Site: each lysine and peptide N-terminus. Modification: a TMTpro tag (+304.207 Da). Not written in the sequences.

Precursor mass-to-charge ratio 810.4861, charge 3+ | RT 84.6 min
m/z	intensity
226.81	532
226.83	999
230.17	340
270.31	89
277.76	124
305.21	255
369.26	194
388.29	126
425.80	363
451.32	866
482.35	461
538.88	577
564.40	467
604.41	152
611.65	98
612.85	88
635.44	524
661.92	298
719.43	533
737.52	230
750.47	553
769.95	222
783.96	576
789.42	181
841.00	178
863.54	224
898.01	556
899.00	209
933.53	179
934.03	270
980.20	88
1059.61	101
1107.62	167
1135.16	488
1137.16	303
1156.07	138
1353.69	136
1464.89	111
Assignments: y(1) +K 451.32 | y(2) +L 564.40 | y(3) +A 635.44 | y(4) +D 750.47 | y(5) +I 863.54 | y(7) +DE 1107.62 | y(9) +MD 1353.69 | b(1) +K 737.52 | b(1) 2+ 369.26 | b(2) 2+ +I 425.80 | b(3) 2+ +L 482.35 | b(4) 2+ +L 538.88 | b(5) 2+ +M 604.41 | b(6) 2+ +D 661.92 | b(7) 2+ +D 719.43 | b(8) 2+ +E 783.96 | b(10) 2+ +ID 898.01 | b(11) 2+ +A 933.53 | cleaved tag 305.21 | b(11) 2+ isotope 934.03
Top candidate: KILLMDDEIDALK
Conf.: very strong, 99%
Elemental formula: C91[13C]21H192N18[15N]6O31S
Precursor mass error: -2.8 ppm
Explained intensity: 63%
Backbone bonds with an ion: 12 of 12
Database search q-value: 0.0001
Protein: Phosphate-specific transport system accessory protein PhoU (phoU, Q6MP49)
Position in protein: 151-163
Stretches of unproven order: none

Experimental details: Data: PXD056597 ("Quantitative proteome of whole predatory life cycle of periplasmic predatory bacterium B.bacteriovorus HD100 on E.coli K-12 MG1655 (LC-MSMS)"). Source organism: Bdellovibrio bacteriovorus HD100. The digesting enzyme was trypsin. Instrument of acquisition: Orbitrap Fusion Lumos.